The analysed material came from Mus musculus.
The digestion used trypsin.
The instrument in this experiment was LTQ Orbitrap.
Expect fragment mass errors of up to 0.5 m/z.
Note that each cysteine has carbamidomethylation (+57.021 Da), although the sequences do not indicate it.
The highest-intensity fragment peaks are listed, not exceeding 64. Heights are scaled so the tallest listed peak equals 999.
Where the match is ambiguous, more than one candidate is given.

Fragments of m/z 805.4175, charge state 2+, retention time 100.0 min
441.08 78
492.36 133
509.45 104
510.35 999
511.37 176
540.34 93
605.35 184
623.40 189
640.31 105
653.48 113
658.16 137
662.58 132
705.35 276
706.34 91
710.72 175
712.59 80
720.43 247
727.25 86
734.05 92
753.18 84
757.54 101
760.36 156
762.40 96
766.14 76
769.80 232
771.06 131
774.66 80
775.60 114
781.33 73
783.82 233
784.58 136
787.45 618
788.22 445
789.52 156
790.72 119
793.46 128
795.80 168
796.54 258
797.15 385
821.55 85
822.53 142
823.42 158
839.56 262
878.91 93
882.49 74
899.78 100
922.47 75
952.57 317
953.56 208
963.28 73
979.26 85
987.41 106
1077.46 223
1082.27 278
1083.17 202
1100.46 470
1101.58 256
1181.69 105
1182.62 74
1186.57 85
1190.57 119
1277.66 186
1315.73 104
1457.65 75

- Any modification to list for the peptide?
  Yes: a heavy SILAC label on K13.

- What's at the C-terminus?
  Residue: lysine (K).

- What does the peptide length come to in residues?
  The peptide has 13 residues.

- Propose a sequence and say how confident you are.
  1) MYESFIESLPFLK(+6)	almost certain

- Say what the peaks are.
  492.36: y(4)-H2O, 510.35: y(4), 511.37: y(4) isotope, 605.35: y(5)-H2O, 623.40: y(5), 640.31: b(5)-H2O, 796.54: precursor-H2O++, 839.56: y(7), 882.49: b(7)-H2O, 952.57: y(8), 953.56: y(8) isotope, 987.41: b(8), 1100.46: b(9), 1101.58: b(9) isotope, 1186.57: y(10), 1315.73: y(11), 1457.65: b(12)

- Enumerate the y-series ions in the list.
  y4, y5, y7, y8, y10 and y11.